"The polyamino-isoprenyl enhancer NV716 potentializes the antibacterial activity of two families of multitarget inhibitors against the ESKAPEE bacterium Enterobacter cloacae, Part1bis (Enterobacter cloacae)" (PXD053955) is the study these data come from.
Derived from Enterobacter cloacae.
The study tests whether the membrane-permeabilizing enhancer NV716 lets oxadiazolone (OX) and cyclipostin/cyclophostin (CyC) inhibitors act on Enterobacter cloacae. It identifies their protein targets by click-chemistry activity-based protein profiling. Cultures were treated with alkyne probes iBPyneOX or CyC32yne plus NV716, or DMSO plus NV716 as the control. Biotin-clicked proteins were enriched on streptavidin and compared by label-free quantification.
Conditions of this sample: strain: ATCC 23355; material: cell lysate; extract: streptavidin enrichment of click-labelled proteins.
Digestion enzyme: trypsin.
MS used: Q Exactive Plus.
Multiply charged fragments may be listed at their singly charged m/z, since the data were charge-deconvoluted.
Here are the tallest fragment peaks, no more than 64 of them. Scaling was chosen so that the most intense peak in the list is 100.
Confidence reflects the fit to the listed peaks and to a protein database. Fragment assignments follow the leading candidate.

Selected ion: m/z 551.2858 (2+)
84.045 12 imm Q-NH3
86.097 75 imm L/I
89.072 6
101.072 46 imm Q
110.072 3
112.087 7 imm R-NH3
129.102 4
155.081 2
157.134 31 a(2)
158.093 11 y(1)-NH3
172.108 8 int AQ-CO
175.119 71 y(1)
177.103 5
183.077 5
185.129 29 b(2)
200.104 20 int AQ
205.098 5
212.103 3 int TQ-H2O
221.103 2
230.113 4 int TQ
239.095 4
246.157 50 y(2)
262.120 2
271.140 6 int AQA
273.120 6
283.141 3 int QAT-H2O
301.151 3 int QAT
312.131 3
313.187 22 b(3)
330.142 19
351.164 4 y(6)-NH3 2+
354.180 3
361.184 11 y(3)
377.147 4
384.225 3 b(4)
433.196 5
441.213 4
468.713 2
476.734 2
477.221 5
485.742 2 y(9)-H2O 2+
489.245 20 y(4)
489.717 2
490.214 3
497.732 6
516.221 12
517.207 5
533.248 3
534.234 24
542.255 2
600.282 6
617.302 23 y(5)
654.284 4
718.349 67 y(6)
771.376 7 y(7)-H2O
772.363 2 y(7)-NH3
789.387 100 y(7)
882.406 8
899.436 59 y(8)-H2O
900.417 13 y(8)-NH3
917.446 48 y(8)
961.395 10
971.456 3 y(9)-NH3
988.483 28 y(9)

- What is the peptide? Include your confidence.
  * IAQATQQDAR (99%)

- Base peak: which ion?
  The annotation at m/z 789.387 is y(7), which stands for the last 7 residues (ATQQDAR), charge 1+.

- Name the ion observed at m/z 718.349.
  Peak m/z 718.349 -> y(6): the last 6 residues (TQQDAR), charge 1+.